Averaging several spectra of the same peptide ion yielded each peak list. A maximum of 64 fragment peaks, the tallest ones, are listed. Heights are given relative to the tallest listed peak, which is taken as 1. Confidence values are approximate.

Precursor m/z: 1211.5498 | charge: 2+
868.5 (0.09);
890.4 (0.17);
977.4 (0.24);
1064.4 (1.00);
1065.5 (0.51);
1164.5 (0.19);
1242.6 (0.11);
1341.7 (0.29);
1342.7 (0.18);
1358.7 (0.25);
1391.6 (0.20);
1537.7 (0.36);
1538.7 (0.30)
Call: GITTGNNNIFNLVSSSNS(ph)PYDK, probability 0.45; alternatively GITTGNNNIFNLVSSS(ph)NSPYDK, probability 0.05; alternatively GITTGNNNIFNLVSSSNSPY(ph)DK, probability 0.05
The site of the modification is ambiguous.
Peak annotations (first sequence): 868.5 = b9-NH3; 890.4 = y7; 977.4 = y8; 1064.4 = y9; 1065.5 = y9 iso1; 1242.6 = b12-NH3; 1341.7 = b13-NH3; 1342.7 = b13-NH3 iso1; 1358.7 = b13; 1537.7 = y13; 1538.7 = y13 iso1

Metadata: Derived from Plasmodium falciparum. These are CID spectra. Expect fragment mass errors of up to 0.5 m/z.